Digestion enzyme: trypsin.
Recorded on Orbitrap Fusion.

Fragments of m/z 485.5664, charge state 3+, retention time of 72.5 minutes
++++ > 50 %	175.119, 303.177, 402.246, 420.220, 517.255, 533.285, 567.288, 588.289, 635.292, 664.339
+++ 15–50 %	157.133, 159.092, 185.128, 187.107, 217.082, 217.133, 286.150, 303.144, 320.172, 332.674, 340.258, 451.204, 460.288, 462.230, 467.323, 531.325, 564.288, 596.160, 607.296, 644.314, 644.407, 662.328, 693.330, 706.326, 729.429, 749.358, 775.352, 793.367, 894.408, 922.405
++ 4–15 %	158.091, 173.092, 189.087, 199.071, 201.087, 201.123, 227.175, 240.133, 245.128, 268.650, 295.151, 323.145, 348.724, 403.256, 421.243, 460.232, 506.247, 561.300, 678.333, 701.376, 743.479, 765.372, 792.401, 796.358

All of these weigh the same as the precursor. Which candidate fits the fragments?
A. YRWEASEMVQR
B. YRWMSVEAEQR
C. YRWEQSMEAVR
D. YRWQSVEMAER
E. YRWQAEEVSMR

The answer is A. Number of matched b and y ions: 12 for A, 4 for B, 4 for C, 4 for D and 3 for E.

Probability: 0.99
Peaks accounted for: 175.119 -> y1, 303.177 -> y2, 402.246 -> y3, 533.285 -> y4, 662.328 -> y5, 749.358 -> y6, 320.172 -> b2, 506.247 -> b3, 635.292 -> b4, 706.326 -> b5, 793.367 -> b6, 922.405 -> b7, 158.091 -> y1-NH3, 286.150 -> y2-NH3, 644.314 -> y5-H2O, 303.144 -> b2-NH3, 775.352 -> b6-H2O, 607.296 -> a4, 678.333 -> a5, 765.372 -> a6, 894.408 -> a7, 173.092 -> int(EA-CO), 189.087 -> int(SE-CO), 199.071 -> int(SE-H2O), 201.087 -> int(EA), 217.082 -> int(SE), 159.092 -> imm. W
Another precursor seems to contribute: AGGHQIEVPFTSGR/3 at m/z 485.92, with 323.145 -> b4, 420.220 -> y4, 451.204 -> b5, 564.288 -> b6, 567.288 -> y5, 664.339 -> y6, 693.330 -> b7, 792.401 -> b8